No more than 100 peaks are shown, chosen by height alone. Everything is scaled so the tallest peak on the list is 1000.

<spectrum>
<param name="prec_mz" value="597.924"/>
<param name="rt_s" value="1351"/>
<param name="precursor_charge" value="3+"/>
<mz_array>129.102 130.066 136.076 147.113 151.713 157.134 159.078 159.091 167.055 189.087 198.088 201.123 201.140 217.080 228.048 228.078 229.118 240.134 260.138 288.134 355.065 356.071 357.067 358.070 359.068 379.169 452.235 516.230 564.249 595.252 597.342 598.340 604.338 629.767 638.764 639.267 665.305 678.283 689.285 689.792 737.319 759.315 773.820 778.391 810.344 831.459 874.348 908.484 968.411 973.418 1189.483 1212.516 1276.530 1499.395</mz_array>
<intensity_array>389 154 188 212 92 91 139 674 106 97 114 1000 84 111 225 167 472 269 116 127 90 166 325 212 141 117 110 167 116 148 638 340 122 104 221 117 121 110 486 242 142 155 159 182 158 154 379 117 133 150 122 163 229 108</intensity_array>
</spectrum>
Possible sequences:
- VEWTSDTVDNEHM[Oxidation]GR (prob. 0.99)
Molecular formula: C73H110N22O29S | Monoisotopic mass: 1790.7530 Da | Share of listed intensity explained: 52% | Cleavages seen: 9 of 14 | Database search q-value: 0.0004 | From protein: E3 ubiquitin-protein ligase PPP1R11 (PPP1R11, O60927) | Organism: Homo sapiens | Observed mass: 1790.750 Da
Fragment matches:
y(3)	379.17
y(4)	516.23
y(6)	759.32
y(7)	874.35
y(8)	973.42
y(10)	1189.48
y(10)++	595.25
y(11)++	638.76
y(12)++	689.29
b(2)	229.12
b(11)	1276.53
y(4)-CH4SO	452.24
y(7)-CH4SO	810.34
y(11)-CH4SO	1212.52
y(11)-H2O++	629.77
y(13)-NH3++	773.82
a(2)	201.12
int. TS	189.09
int. DT	217.08
int. WT-CO	260.14
int. WT	288.13
immonium W	159.09
y(11)++ isotope	639.27
y(12)++ isotope	689.79

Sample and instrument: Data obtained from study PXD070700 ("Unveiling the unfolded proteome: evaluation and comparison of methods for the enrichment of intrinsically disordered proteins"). The origin of the sample is Homo sapiens. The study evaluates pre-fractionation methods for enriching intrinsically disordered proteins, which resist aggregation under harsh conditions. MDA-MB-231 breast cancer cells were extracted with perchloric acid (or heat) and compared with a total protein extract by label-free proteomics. Recorded for this sample: strain: MDA-MB-231; material: cells; health: breast adenocarcinoma; medium: DMEM with 10% fetal bovine serum; extract: perchloric acid extraction (5%). The sample was digested using trypsin. Measured on Orbitrap Exploris 240 (HCD).